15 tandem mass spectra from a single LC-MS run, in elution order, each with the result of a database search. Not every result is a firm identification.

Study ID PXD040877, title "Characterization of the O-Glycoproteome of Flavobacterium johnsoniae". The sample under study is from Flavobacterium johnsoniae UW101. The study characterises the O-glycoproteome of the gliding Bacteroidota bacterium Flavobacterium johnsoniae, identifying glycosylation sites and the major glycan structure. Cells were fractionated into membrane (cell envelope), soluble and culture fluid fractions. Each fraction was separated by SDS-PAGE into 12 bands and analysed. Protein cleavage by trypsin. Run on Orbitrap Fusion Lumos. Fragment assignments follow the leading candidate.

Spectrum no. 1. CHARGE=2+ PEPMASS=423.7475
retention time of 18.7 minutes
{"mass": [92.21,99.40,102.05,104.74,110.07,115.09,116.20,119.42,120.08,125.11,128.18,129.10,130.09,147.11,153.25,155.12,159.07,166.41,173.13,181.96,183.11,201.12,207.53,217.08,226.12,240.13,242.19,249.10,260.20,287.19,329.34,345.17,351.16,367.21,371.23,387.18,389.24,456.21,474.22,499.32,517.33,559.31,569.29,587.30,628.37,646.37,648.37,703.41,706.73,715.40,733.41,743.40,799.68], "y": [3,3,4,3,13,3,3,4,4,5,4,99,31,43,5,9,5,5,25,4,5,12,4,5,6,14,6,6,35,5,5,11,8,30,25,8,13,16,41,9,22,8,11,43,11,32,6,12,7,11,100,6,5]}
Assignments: [(102.05, "imm. E"), (129.10, "y(1)-18"), (130.09, "y(1)-17"), (147.11, "y(1)"), (173.13, "a(2)"), (183.11, "b(2)-18"), (201.12, "b(2)"), (217.08, "int. SE"), (242.19, "y(2)-18"), (260.20, "y(2)"), (345.17, "int. SEK"), (367.21, "y(6)^2"), (371.23, "y(3)-18"), (387.18, "int. EKE"), (389.24, "y(3)"), (474.22, "int. SEKE"), (499.32, "y(4)-18"), (517.33, "y(4)"), (559.31, "a(5)"), (569.29, "b(5)-18"), (587.30, "b(5)"), (628.37, "y(5)-18"), (646.37, "y(5)"), (715.40, "y(6)-18"), (733.41, "y(6)")]
Suggested sequence: LSEKEIK
How sure: 0.98
Other contenders: n/a
Modifications: none; Bonds covered: 6 of 6; Protein match: 5'-nucleotidase SurE (surE, A5FK02); Residues: 175-181; Protein's organism: Flavobacterium johnsoniae

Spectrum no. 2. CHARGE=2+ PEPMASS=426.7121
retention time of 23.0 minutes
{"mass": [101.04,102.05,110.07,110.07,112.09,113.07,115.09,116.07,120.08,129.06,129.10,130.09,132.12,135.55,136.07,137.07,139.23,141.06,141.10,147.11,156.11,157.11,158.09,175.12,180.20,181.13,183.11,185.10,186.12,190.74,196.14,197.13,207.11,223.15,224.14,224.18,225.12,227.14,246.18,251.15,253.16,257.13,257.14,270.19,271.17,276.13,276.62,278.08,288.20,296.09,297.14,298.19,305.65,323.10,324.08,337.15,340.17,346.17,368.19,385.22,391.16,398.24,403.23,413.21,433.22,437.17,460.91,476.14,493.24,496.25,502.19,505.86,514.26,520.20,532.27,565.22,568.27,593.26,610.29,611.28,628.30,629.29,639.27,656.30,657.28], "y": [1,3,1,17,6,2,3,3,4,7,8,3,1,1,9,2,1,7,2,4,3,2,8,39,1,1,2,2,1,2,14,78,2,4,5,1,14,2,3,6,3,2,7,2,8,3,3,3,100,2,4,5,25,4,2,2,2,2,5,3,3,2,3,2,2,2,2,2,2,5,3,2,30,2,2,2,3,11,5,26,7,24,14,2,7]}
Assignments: no assignments
Suggested sequence: none found

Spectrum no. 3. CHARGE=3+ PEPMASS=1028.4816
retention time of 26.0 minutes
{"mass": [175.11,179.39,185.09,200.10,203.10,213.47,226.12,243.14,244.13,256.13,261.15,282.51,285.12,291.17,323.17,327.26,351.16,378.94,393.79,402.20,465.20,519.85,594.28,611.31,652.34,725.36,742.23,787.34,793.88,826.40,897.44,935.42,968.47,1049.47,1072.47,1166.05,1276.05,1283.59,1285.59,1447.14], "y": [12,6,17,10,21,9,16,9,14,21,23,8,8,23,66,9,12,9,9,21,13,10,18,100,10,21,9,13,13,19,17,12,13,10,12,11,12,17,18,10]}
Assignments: no assignments
Suggested sequence: no confident match

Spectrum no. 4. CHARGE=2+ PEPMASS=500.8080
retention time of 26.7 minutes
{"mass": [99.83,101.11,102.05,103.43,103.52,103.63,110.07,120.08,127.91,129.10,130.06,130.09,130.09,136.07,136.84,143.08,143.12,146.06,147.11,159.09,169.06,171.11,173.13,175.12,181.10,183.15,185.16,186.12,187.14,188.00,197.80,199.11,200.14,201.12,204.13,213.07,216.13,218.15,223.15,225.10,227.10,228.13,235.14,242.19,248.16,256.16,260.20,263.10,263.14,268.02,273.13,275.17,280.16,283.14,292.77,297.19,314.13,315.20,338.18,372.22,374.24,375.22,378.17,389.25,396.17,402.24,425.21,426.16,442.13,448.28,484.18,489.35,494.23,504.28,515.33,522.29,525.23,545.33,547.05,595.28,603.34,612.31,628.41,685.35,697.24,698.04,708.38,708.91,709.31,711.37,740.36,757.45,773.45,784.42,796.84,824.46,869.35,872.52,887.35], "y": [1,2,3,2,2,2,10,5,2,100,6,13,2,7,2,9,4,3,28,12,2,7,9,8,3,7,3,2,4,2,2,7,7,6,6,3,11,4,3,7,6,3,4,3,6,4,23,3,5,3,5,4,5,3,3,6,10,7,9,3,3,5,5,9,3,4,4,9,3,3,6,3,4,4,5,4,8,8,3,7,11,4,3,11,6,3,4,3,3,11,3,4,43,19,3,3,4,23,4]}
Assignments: [(101.11, "a(1)"), (175.12, "y(1)"), (372.22, "y(3)-17"), (389.25, "y(3)"), (504.28, "y(4)"), (603.34, "y(5)"), (773.45, "y(7)"), (872.52, "y(8)")]
Suggested sequence: KVGIVDLTR
How sure: 0.90
Other contenders: n/a
Modifications: none; Bonds covered: 6 of 8; Protein match: Candidate deacetylase Carbohydrate esterase family 14 (Fjoh_4717, A5FAR1); Residues: 32-40; Protein's organism: Flavobacterium johnsoniae

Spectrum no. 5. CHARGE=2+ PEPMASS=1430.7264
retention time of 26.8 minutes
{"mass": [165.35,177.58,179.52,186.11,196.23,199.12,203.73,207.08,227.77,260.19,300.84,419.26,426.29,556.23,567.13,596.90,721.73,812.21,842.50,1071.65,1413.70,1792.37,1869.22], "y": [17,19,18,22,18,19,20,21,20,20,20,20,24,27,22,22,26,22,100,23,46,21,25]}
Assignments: no assignments
Suggested sequence: unknown

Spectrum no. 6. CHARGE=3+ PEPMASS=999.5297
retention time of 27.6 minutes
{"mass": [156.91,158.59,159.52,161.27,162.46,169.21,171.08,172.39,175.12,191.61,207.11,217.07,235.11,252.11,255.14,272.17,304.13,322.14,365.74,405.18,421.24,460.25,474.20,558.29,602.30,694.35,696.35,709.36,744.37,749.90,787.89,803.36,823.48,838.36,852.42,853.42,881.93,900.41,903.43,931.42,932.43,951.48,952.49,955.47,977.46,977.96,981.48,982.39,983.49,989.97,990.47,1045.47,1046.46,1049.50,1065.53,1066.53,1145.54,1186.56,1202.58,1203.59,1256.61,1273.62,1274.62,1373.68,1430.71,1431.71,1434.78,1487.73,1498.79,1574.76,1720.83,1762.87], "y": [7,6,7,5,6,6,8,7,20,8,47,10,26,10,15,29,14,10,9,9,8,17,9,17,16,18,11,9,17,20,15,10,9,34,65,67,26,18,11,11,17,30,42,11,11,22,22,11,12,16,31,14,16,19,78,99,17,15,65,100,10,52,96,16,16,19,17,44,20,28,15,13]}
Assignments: no assignments
Suggested sequence: unidentified
Part of the spectrum fits: SFSTSGGVAHNVGTSFSTPR, charge 2, m/z 998.47; its peaks: y(1) 175.12, b(2) 235.11, y(2) 272.17, b(3) 322.14, y(4) 460.25, y(6) 694.35, y(8) 852.42, y(9) 951.48, b(11) 1045.47, y(10) 1065.53, y(12) 1273.62

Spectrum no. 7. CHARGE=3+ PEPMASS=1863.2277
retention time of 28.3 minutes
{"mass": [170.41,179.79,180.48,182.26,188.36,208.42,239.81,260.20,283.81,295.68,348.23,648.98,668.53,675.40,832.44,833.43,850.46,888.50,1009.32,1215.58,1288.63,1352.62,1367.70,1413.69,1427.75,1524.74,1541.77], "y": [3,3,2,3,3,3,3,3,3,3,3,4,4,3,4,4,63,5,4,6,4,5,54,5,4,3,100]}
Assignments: no assignments
Suggested sequence: no confident match

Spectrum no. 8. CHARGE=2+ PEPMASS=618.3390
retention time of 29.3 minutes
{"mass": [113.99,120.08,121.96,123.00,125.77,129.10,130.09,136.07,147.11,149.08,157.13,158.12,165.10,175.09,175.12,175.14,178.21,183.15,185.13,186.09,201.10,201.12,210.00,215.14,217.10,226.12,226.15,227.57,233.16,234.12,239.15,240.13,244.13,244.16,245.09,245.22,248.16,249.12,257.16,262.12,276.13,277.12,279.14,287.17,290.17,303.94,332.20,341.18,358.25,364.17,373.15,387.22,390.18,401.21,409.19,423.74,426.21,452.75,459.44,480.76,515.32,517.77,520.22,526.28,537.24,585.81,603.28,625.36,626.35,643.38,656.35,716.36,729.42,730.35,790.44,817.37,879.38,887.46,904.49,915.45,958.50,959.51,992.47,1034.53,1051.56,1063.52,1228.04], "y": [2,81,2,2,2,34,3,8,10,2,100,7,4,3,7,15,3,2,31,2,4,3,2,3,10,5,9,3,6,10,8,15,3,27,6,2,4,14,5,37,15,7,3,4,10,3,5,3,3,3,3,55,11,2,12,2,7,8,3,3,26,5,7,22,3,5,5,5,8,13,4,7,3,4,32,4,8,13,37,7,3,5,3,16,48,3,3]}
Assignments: no assignments
Suggested sequence: none found

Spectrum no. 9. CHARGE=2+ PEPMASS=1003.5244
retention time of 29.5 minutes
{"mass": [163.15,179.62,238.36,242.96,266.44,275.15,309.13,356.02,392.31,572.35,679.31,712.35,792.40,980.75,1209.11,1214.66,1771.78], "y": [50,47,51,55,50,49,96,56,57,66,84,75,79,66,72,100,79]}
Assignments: [(309.13, "b(3)"), (679.31, "b(7)"), (712.35, "int. PLEDEK"), (792.40, "b(8)"), (1214.66, "y(11)")]
Suggested sequence: NGHLDAAIAATPLEDEKIK
How sure: 0.60
Other contenders: n/a

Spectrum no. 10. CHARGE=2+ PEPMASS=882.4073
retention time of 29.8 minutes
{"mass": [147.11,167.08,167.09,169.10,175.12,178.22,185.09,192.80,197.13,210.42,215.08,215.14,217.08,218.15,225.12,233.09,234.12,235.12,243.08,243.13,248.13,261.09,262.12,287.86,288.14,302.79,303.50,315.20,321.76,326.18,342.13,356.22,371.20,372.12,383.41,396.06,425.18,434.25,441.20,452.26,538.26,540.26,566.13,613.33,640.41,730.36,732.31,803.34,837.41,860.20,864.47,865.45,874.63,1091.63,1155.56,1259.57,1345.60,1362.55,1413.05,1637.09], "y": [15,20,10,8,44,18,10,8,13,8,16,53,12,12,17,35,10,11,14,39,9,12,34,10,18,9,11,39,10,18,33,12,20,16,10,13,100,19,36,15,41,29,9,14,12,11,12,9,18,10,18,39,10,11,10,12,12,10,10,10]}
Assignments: [(147.11, "y(1)"), (215.14, "a(2)"), (225.12, "b(2)-18"), (243.13, "b(2)"), (356.22, "b(3)"), (371.20, "y(3)"), (613.33, "y(5)")]
Suggested sequence: ELLSEDGM[+15.9949]M[+15.9949]IIEHSK
How sure: 0.50
Other contenders: n/a

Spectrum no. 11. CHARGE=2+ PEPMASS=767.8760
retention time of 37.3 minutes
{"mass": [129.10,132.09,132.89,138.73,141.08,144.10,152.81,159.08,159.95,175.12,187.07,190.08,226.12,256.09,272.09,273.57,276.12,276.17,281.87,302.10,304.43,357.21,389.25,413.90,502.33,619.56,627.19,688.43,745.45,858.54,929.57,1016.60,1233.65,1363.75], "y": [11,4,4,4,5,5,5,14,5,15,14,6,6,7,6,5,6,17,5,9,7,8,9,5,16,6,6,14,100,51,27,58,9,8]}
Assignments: [(175.12, "y(1)"), (276.17, "b(2)"), (389.25, "b(3)")]
Suggested sequence: KFIQFC[+57.0215]IEM[+15.9949]FR
How sure: 0.30
Other contenders: n/a

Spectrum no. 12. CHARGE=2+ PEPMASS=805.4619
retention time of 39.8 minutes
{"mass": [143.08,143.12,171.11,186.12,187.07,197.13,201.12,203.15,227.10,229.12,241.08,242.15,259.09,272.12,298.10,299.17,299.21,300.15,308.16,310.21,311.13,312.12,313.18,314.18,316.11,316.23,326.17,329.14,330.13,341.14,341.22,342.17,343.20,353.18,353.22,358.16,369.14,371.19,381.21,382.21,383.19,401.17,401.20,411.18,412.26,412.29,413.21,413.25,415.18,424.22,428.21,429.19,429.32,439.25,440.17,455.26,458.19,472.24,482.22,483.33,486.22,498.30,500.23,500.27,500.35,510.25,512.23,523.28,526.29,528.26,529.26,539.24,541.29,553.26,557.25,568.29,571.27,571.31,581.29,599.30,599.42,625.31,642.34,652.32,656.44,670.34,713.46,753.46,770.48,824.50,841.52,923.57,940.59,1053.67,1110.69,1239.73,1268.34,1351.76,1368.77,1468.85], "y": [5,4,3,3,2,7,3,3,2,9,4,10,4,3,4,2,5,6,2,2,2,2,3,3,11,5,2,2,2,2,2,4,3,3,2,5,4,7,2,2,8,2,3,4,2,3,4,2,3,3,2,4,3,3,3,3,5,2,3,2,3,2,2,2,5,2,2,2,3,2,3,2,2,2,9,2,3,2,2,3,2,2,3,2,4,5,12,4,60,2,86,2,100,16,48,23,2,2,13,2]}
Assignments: no assignments
Suggested sequence: no reliable match

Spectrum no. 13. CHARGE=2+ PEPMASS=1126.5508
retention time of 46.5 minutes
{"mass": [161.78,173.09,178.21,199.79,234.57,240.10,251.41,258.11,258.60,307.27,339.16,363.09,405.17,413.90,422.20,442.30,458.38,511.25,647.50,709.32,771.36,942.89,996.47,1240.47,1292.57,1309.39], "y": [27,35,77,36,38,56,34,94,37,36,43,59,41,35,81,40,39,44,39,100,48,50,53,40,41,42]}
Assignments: no assignments
Suggested sequence: no confident match

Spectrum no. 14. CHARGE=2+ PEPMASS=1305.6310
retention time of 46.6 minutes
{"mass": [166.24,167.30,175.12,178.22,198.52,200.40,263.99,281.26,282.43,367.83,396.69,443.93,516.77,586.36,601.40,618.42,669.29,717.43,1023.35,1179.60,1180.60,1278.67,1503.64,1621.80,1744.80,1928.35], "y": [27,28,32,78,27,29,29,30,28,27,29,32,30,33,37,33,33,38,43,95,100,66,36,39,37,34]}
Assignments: no assignments
Suggested sequence: unknown

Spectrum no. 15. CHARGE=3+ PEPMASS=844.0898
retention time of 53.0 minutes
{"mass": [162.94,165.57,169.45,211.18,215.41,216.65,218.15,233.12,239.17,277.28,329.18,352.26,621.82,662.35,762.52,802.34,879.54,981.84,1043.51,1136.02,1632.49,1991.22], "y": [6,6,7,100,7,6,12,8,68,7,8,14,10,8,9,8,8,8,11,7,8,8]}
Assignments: no assignments
Suggested sequence: unknown